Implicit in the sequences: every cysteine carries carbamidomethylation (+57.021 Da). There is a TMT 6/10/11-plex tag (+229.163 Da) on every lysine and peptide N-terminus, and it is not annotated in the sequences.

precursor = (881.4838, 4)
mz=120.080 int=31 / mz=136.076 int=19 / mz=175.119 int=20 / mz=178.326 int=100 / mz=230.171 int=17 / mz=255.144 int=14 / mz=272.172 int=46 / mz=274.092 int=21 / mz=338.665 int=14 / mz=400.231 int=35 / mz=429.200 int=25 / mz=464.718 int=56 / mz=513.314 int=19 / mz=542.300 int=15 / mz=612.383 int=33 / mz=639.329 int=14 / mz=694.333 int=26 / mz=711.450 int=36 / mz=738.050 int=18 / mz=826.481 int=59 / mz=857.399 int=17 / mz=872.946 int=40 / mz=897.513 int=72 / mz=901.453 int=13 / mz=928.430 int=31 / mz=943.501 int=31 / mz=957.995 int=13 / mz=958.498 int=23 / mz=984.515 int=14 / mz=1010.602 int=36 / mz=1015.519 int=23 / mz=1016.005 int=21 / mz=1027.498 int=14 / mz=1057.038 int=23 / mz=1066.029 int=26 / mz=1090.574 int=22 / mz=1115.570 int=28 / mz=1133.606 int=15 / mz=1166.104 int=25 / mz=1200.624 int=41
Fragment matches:
- y1, 175.119
- y2, 272.172
- y3, 400.231
- y4, 513.314
- y5, 612.383
- y6, 711.450
- y7, 826.481
- y8, 897.513
- y9, 1010.602
- b4, 694.333
- b5, 857.399
- b6, 928.430
- b7, 1027.498
- b12++, 872.946
- b13++, 901.453
- b14++, 957.995
- b15++, 1015.519
- b16++, 1066.029
- b17++, 1115.570
- b19++, 1200.624
- y2-NH3, 255.144
- b16-H2O++, 1057.038
- Y immonium, 136.076
- whole tag, 230.171
- b14++ isotope, 958.498
Top hit: DTTM[Oxidation]YAVSADSKGLDTVVALLADVVLQPR
P(correct): 0.99
Modified residues: oxidation on M4
Elemental formula: C149[13C]8H262N36[15N]2O50S
Calculated mass: 3521.9057 Da
Bond coverage: 20 of 28
Species: Homo sapiens
Neutral mass: 3521.906 Da
Order not shown by the fragments: D1-M4, S8-K12, V18-A19

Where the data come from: The sample was obtained from Homo sapiens. Sample details: material: cultured cells. Digestion was done with trypsin. Acquisition details: instrument Orbitrap Fusion Lumos, fragmentation HCD.